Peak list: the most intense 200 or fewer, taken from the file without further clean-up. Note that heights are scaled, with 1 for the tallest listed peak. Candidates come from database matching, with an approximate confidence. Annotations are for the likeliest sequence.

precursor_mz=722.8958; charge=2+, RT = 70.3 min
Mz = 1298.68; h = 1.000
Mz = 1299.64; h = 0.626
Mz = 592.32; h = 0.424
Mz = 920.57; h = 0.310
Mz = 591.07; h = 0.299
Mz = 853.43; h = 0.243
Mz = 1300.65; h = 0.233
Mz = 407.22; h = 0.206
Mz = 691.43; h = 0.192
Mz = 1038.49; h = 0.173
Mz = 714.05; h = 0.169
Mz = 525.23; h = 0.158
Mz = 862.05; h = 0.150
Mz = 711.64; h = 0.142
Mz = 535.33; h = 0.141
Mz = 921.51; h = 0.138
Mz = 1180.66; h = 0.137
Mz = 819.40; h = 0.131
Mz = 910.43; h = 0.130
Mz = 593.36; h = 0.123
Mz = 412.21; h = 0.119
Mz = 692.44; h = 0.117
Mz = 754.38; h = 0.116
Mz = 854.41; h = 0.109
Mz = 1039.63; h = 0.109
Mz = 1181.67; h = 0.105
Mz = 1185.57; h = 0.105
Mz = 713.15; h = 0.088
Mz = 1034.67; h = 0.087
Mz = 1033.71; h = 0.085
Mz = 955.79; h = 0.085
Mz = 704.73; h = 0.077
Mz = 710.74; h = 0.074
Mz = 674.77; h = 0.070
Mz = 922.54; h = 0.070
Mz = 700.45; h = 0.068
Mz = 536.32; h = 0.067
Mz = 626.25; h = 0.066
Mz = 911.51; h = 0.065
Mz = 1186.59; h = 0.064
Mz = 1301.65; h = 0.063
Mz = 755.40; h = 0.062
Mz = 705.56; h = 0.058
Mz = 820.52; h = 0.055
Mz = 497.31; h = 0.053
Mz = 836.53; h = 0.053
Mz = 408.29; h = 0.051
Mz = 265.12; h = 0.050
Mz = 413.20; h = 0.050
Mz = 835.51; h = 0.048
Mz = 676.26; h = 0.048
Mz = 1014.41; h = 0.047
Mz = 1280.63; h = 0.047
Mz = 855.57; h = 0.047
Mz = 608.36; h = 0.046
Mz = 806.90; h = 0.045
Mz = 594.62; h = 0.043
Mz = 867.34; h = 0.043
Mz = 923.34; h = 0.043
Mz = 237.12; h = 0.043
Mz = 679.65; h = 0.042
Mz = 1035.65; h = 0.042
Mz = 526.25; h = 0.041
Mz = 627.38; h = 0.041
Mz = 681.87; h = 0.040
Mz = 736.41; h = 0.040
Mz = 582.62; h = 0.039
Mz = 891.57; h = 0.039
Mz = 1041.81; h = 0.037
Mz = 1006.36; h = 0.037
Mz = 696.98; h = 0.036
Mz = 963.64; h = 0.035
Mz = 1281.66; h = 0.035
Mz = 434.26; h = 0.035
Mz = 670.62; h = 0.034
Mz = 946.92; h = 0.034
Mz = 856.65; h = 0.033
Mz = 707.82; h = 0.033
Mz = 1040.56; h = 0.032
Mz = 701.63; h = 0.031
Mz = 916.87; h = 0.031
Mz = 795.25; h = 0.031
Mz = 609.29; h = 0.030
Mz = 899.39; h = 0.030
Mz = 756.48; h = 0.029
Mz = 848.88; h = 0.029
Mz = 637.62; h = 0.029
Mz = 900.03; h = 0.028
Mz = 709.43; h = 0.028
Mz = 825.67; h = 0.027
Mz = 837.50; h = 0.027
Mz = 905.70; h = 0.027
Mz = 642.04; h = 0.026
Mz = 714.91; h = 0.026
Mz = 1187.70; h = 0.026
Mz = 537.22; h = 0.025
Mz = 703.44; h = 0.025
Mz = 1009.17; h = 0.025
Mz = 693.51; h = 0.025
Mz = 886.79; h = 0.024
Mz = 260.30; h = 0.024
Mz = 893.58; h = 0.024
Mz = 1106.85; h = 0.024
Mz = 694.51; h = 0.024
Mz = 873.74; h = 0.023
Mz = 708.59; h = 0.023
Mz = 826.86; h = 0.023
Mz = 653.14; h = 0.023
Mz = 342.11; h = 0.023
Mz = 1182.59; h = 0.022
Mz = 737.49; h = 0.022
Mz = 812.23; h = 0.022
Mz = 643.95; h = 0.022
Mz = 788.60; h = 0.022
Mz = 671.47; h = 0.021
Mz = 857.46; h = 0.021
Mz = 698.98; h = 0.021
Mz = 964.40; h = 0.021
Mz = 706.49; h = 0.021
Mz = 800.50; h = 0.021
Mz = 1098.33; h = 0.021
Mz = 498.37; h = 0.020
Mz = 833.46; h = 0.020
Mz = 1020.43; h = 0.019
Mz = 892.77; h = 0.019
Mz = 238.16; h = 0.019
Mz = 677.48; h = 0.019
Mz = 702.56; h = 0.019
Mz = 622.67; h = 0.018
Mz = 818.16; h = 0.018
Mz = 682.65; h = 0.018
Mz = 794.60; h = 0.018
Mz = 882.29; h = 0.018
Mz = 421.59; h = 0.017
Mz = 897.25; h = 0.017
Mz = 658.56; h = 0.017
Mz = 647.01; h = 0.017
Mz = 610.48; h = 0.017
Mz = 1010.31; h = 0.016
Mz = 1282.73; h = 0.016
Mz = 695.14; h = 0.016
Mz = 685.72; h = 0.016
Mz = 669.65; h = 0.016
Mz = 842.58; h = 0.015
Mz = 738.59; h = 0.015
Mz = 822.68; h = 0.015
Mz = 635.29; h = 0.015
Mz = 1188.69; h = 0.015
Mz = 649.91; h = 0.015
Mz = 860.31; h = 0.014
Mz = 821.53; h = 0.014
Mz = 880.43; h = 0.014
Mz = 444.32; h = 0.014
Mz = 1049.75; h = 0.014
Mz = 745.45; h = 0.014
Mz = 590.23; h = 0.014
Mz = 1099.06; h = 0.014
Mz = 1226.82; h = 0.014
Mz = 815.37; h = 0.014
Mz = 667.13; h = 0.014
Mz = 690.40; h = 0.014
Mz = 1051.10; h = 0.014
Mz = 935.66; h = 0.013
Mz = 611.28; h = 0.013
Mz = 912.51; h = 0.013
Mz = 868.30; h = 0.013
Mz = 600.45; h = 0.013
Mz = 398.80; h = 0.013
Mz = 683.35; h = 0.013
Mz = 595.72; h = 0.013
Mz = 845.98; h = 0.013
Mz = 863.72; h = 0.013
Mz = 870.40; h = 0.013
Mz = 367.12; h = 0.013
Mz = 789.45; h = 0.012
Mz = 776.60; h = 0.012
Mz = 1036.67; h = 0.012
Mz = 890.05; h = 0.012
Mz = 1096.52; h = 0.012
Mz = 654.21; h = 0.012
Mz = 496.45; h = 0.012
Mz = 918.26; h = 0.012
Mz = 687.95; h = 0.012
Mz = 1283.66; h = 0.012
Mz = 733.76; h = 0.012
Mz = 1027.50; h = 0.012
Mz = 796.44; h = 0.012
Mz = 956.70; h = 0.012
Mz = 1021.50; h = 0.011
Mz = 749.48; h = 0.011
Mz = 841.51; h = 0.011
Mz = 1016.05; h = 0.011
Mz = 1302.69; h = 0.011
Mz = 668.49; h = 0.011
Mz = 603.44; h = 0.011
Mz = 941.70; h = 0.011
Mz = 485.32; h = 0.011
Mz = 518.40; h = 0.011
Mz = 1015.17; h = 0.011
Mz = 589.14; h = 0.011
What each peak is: y2 +IK = 260.30, y3 +F = 407.22, y4 +Q = 535.33, y5 +G = 592.32, y6 +V = 691.43, y7 +Q = 819.40, y8 +T = 920.57, y9 +I = 1033.71, y10 +F = 1180.66, y10^2 = 591.07, b2 +TY = 265.12, b3 +F = 412.21, b4 +I = 525.23, b5 +T = 626.25, b6 +Q = 754.38, b7 +V = 853.43, b8 +G = 910.43, b9 +Q = 1038.49, b10 +F = 1185.57, b11 +I = 1298.68, b5-H2O = 608.36, b6-H2O = 736.41, b7-H2O = 835.51, b11-H2O = 1280.63, a2 = 237.12, a4 = 497.31, precursor-H2O^2 = 714.05, y3 isotope = 408.29, b4 isotope = 526.25, y4 isotope = 536.32, y5 isotope = 593.36, b6-H2O isotope = 737.49, b6 isotope = 755.40, y7 isotope = 820.52, b7 isotope = 854.41, b8 isotope = 911.51, y8 isotope = 921.51, b9 isotope = 1039.63, y10 isotope = 1181.67, b10 isotope = 1186.59, b11 isotope = 1299.64
Peptide call: TYFITQVGQFIK
Certainty: 0.99
Other candidates: none found
PTMs: none | Molecular formula: C70H105N15O18 | Calculated monoisotopic mass: 1443.7762 Da | Cleavages seen: 10 of 11 | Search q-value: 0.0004 | Source protein: D-alanine--D-alanine ligase (ddl, Q8E640) | Protein positions: 40-51 | Observed mass: 1443.777 Da

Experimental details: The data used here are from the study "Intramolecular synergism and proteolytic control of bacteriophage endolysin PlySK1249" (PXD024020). The study's record names Streptococcus agalactiae FSL S3-026 and Streptococcus dysgalactiae subsp. equisimilis SK1249. Protein cleavage by trypsin. Expect fragment mass errors of up to 0.5 m/z.